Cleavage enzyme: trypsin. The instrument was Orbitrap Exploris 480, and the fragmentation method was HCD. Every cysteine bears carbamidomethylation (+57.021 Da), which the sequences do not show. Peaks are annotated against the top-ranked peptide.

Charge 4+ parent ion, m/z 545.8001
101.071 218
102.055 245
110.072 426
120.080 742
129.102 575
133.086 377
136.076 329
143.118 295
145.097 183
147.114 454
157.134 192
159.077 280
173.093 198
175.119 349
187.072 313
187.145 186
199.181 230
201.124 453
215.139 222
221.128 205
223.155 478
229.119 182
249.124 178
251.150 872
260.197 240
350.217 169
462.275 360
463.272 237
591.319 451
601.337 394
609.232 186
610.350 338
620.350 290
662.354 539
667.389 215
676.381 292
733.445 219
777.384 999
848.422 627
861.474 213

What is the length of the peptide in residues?
It contains 20 residues.

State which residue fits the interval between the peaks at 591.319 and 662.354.
Subtraction gives 71.035, which matches the residue mass of alanine (A) (71.037).

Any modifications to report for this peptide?
No, none to report.

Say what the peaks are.
E immonium 102.06
H immonium 110.07
y1-H2O 129.10
y1 147.11
internal AD-CO 159.08
internal AD 187.07
internal LT-CO 187.15
internal VE-CO 201.12
internal LT 215.14
a2 223.16
internal VE 229.12
b2 251.15
y2 260.20
b3 350.22
y4 462.28
y5 591.32
b11-H2O++ 601.34
b11++ 610.35
y6 662.35
y7 777.38
y8 848.42

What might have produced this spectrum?
HIVVEKPMALTLADAEAMIK - near certain

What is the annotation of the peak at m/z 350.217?
It is b3 at m/z 350.217: the first 3 residues (HIV), charge 1+.

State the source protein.
Oxidoreductase (RL0824, Q1ML35, Rhizobium johnstonii), residues 95 to 114; number of other genes with the same peptide: 1.

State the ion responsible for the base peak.
Peak m/z 777.384 -> y7: the last 7 residues (DAEAMIK), charge 1+.